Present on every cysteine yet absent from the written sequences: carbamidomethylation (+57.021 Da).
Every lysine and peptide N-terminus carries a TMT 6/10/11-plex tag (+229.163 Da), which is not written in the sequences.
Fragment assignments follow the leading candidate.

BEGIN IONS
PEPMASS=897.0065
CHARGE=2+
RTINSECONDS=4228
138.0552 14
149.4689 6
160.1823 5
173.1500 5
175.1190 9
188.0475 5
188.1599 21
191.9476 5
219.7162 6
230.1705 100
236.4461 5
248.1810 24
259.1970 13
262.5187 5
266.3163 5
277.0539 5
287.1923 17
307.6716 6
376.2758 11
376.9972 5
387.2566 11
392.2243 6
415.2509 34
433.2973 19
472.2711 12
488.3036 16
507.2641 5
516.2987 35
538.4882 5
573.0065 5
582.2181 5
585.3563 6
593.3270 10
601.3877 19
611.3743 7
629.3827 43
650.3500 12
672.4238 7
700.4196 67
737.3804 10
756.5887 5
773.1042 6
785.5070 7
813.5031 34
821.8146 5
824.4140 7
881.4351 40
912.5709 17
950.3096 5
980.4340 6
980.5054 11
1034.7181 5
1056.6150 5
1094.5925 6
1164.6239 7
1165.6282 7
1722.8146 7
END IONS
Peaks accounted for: [(230.1705, "intact tag"), (259.1970, "a1"), (287.1923, "b1"), (376.2758, "y1"), (387.2566, "a2"), (415.2509, "b2"), (433.2973, "y2"), (488.3036, "a3"), (516.2987, "b3"), (593.3270, "y3"), (601.3877, "a4"), (611.3743, "b4-H2O"), (629.3827, "b4"), (650.3500, "y4"), (672.4238, "a5"), (700.4196, "b5"), (737.3804, "y5"), (785.5070, "a6"), (813.5031, "b6"), (824.4140, "y6"), (881.4351, "y7"), (912.5709, "b7"), (980.5054, "y8"), (1164.6239, "y10"), (1165.6282, "y10 isotope")]
What it could be:
1. GQTLALVGSSGCGK (confidence 99%)
Mods: only the fixed ones; Molecular formula: C70[13C]8H135N19[15N]2O24S; Calculated mass: 1791.9919 Da; Mass error: +3.7 ppm; Explained intensity: 71%; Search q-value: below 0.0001; Measured neutral mass: 1791.998 Da

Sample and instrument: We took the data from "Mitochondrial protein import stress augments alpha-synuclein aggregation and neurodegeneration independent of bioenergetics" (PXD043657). Sample species: Mus musculus. Conditions of this sample: material: spinal cord, Triton X-100 insoluble fraction; extract: 0.5% Triton X-100 insoluble fraction. The proteins underwent trypsin digestion. Data acquired on Orbitrap Fusion Lumos.